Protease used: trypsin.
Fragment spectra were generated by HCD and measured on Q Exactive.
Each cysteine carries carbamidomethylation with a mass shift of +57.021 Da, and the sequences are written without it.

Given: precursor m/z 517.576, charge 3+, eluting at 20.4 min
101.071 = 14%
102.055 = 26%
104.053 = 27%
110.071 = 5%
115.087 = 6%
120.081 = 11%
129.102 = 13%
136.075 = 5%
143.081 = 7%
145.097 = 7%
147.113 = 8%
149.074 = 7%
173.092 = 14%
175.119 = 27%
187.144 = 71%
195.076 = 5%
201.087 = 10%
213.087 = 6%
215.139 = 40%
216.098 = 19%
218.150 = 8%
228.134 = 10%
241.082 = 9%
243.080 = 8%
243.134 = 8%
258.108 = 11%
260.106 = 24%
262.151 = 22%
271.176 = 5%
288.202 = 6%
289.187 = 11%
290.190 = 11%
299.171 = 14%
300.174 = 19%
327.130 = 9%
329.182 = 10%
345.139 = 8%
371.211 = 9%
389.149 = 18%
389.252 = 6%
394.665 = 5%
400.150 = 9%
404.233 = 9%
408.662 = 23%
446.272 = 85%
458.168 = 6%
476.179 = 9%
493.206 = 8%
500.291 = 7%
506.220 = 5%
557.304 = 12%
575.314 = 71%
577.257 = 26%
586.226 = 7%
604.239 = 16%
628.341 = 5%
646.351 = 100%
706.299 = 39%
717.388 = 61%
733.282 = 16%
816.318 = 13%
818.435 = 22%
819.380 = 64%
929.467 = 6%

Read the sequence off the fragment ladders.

Precursor m/z 517.576 at 3+ works out to 1549.706 Da neutral mass.

y series, reading in from the C-terminus, initial value water plus a proton (19.018):
y1 175.119: +156.101 = R
y2 288.202: +113.083 = L/I
y3 389.252: +101.050 = T
y4 446.272: +57.020 = G
y5 575.314: +129.042 = E
y6 646.351: +71.037 = A
y7 717.388: +71.037 = A
y8 818.435: +101.047 = T
Step from the last y ion to MH+: 732.28 = residues not identified by this step

Starting from a proton (1.007), the b series reads from the N-terminus:
b2 260.106: +259.099 = maybe C(+57.02) + V, or M + Q; order not shown
b3 389.149: +129.043 = E
b4 476.179: +87.030 = S
b5 604.239: +128.060 = Q
b6 733.282: +129.043 = E

Putting the steps together: {259.099}ESQETAAEGTLR. This is not a full sequence. L = Leu or Ile.

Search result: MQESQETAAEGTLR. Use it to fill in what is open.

Gap 259.099 -> MQ (259.099)
Peptide mass: 1549.704 Da (calculated).

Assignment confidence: firm
Explained peaks:
- y6, 646.351
- y4, 446.272
- y5, 575.314
- internal-TL-CO, 187.144
- y7, 717.388
- internal-TL, 215.139
- y1, 175.119
- immonium M, 104.053
- immonium E, 102.055
- b2, 260.106
- y8, 818.435
- internal-SQ, 216.098
- b3, 389.149
- b5, 604.239
- b6, 733.282
- internal-TA, 173.092
- immonium Q, 101.071
- b7-H2O, 816.318
- y5-H2O, 557.304
- internal-QE, 258.108
- internal-AE, 201.087
- internal-QES-H2O, 327.130
- b4, 476.179
- internal-QES, 345.139
- b2-NH3, 243.080
- internal-AA, 143.081
- b5-H2O, 586.226
- internal-TA-CO, 145.097
- y3, 389.252
- internal-AA-CO, 115.087
- b4-H2O, 458.168
- y2, 288.202
- y9-H2O, 929.467
- y2-NH3, 271.176
- y6-H2O, 628.341